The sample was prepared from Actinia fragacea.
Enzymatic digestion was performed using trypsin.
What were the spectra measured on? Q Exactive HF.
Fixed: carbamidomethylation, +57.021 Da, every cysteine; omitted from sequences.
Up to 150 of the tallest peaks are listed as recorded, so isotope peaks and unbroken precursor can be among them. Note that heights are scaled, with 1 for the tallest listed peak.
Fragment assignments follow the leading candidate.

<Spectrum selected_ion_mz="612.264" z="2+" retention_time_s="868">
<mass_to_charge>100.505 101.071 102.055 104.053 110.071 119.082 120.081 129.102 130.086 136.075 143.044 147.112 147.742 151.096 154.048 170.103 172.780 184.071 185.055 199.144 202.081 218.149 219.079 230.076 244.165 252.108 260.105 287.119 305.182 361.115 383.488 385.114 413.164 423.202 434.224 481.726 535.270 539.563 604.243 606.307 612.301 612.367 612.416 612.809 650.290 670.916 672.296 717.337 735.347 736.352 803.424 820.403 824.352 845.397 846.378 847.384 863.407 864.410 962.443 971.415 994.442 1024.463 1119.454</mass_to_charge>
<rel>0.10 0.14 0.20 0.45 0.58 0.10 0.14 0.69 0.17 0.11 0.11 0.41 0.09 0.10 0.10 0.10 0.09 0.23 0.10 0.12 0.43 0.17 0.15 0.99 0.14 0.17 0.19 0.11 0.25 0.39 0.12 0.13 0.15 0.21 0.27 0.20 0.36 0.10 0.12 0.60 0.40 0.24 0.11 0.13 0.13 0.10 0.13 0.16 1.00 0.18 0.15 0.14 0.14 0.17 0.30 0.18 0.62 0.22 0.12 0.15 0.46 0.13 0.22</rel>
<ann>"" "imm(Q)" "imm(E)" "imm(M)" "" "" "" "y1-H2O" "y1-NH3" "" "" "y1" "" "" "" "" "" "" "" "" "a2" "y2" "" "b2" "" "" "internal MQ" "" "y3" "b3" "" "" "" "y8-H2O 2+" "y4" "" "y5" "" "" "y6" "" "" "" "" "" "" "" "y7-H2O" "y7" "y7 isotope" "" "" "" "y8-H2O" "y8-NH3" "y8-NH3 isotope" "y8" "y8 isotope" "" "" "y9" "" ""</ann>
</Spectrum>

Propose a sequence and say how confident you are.
NDMQEATESAK (firm)

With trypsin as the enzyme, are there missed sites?
Zero.

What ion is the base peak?
The m/z 735.347 peak is y7, meaning the last 7 residues (EATESAK), charge 1+.

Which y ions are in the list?
y1, y2, y3, y4, y5, y6, y7, y8 and y9.